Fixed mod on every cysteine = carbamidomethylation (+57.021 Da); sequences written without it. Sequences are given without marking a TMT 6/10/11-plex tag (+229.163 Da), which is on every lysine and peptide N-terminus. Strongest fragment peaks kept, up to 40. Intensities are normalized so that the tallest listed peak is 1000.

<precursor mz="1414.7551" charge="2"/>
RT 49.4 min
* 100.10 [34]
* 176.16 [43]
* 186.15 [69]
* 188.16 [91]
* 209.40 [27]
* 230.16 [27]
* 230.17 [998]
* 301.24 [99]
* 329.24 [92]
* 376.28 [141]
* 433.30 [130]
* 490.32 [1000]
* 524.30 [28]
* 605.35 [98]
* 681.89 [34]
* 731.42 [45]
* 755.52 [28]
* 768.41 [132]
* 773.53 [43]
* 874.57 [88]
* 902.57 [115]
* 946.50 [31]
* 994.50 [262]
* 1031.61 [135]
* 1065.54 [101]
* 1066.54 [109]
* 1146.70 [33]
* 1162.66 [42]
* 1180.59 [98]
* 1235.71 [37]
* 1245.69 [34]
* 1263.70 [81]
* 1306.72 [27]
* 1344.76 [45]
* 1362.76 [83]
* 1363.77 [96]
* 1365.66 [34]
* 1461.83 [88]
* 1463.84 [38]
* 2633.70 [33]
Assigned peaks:
y1 +K	376.28
y2 +G	433.30
y3 +G	490.32
y4 +D	605.35
y5 +Y	768.41
y7 +PE	994.50
y8 +A	1065.54
y10 +WN	1365.66
b1 +V	329.24
b3 +SK	773.53
b4 +E	902.57
b5 +E	1031.61
b6 +M	1162.66
b7 +T	1263.70
b8 +V	1362.76
b9 +V	1461.83
b9^2	731.42
b3-H2O	755.52
b7-H2O	1245.69
b8-H2O	1344.76
a1	301.24
a4	874.57
a7	1235.71
cleaved tag	230.17
y8 isotope	1066.54
b8 isotope	1363.77
Hits:
#1 VSKEEMTVVWNAPEYDGGK isolated at M+2	very high
Monoisotopic mass: 2825.4878 Da
Cleavages seen: 15 of 18
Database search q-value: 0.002
Protein match: Titin (Ttn, A2ASS6)
Neutral mass: 2827.496 Da (M+2 peak)
Stretches of unproven order: S2-K3, W10-N11, P13-E14

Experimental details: Sample organism: Mus musculus. Recorded for this sample: strain: C57BL/6 background; material: tibialis anterior muscle; health: mixed: healthy and Duchenne muscular dystrophy models; time: 16 weeks of age; multiplexed genotypes: wild type, mdx, mdx52 (3 mice each); fraction: IEF fraction 44. The proteins had been digested by trypsin. Instrument: Q Exactive; fragmentation: HCD.